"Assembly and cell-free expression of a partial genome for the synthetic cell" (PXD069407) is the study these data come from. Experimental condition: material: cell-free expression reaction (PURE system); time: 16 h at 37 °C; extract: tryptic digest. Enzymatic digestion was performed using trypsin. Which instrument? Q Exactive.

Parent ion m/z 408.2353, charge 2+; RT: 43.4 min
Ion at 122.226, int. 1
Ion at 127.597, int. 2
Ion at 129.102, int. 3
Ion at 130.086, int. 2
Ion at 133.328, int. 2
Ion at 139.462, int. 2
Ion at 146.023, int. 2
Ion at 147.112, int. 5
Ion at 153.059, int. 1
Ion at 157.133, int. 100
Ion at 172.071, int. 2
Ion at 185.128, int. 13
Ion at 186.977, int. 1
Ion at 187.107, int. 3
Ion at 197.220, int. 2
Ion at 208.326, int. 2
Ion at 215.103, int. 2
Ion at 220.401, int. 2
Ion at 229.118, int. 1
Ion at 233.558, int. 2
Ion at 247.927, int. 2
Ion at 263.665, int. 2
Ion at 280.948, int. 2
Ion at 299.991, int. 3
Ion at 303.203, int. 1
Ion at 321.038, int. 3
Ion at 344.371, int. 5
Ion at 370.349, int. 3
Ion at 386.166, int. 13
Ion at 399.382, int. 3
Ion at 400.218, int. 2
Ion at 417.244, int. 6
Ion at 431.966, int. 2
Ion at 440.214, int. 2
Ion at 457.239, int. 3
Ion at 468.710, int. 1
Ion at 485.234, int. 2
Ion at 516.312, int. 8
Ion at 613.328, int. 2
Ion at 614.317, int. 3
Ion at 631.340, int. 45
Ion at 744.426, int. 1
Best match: AIDVNGVK
Match confidence: 99%
PTMs: none
Formula: C35H62N10O12
Calculated mass: 814.4549 Da
Matched intensity: 81%
Bonds covered: 6 of 7
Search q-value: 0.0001
Protein match: Alanine--tRNA ligase (alaS, Q8X3W8)
Measured neutral mass: 814.456 Da
Stretches of unproven order: G6-V7
Peak assignments: 129.10 y1-18 | 130.09 y1-17 | 147.11 y1 | 157.13 a2 | 172.07 internal NG | 185.13 b2 | 187.11 internal DV-28 | 215.10 internal DV | 229.12 internal ID | 303.20 y3 | 386.17 internal DVNG | 400.22 y4-17 | 417.24 y4 | 516.31 y5 | 613.33 y6-18 | 614.32 y6-17 | 631.34 y6 | 744.43 y7